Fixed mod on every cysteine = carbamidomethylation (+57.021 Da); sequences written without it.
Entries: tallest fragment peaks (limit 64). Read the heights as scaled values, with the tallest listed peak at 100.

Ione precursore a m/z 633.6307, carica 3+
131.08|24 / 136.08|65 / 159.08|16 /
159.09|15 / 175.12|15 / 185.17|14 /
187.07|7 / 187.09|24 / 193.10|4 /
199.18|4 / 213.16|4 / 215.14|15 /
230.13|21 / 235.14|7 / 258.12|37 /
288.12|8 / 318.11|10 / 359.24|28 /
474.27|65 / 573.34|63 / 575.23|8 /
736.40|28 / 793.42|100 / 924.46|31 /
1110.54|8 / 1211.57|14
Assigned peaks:
175.12,y1
359.24,y3
474.27,y4
573.34,y5
736.40,y6
793.42,y7
924.46,y8
1211.57,y11
258.12,b2
575.23,b5
230.13,a2
131.08,int TG-CO
159.08,int TG
187.07,int DA
215.14,int IT
288.12,int TGE
318.11,int MDA
136.08,Imm-Y
159.09,Imm-W
Suggested sequence: AWMDAITGEMGYVDALR (98%)
PTMs: none | Calculated monoisotopic mass: 1897.8703 Da | Cleavages seen: 10 of 16 | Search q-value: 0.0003 | Protein match: Catabolite repression control protein (PP_5292, Q88C91) | Taxon: Pseudomonas putida | Precursor neutral mass: 1897.870 Da | Residues the ladder does not order: A1-W2, M3-A5, T7-E9, A15-L16

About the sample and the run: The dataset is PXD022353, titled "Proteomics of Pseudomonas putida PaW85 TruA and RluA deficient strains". The specimen is from Pseudomonas putida KT2440. Recorded for this sample: strain: PaW85 (KT2440 isogenic); material: whole cells; genotype: truA deletion; medium: M9 glucose + casamino acids; time: mid-log phase. Protein digestion was performed with trypsin. Run on LTQ Orbitrap XL.